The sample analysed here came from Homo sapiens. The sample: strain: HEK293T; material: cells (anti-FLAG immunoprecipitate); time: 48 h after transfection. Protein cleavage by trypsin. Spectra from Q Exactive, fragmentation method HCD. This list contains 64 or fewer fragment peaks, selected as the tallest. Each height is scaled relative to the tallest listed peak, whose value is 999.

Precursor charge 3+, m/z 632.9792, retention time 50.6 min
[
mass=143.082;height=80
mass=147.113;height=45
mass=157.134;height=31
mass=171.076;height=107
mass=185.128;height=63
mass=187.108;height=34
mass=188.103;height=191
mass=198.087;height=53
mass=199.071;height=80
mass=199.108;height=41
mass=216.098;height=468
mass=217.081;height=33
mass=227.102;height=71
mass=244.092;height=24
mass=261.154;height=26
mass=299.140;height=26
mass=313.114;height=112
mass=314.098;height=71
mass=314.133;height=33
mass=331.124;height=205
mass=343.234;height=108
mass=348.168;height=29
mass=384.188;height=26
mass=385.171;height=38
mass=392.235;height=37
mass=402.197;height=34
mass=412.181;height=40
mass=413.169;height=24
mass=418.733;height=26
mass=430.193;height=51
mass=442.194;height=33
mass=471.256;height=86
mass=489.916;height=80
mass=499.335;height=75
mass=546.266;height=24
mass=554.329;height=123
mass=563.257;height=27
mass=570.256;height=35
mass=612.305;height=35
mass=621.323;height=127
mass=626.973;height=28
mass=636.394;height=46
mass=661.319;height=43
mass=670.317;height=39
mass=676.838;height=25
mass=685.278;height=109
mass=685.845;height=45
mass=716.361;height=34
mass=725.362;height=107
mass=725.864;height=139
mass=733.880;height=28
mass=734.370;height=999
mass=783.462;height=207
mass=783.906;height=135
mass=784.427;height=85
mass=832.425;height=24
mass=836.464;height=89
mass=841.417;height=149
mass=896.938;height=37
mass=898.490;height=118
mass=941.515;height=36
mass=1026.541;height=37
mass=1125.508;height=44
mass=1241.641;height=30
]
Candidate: NTDVPESQQN[Deamidated]FHRPVK
ID confidence: firm
Modifications: deamidation on N10
Theoretical neutral mass: 1895.9126 Da
Precursor error: +1.7 ppm
Explained intensity: 76%
Bond coverage: 12 of 15
Protein's organism: Homo sapiens
Order taken from the database: N1-T2, S7-Q8, P14-V15
Assigned peaks:
147.11 y1
188.10 a2
198.09 b2-H2O
199.07 b2-NH3
199.11 internal PE-CO
216.10 b2
217.08 internal TD
227.10 internal PE
244.09 internal QN[Deamidated]
313.11 b3-H2O
314.10 b3-NH3
314.13 internal PES
331.12 b3
343.23 y3
392.24 y6 2+
402.20 a4
412.18 b4-H2O
413.17 b4-NH3
430.19 b4
442.19 internal PESQ
499.34 y4
570.26 internal PESQQ
621.32 y10 2+
626.97 prec-H2O 3+
636.39 y5
676.84 y11-H2O 2+
685.28 internal PESQQN[Deamidated]
685.85 y11 2+
725.36 y12-H2O 2+
725.86 y12-NH3 2+
734.37 y12 2+
783.46 y6
783.91 y13 2+
841.42 y14 2+
898.49 y7
1026.54 y8
1241.64 y10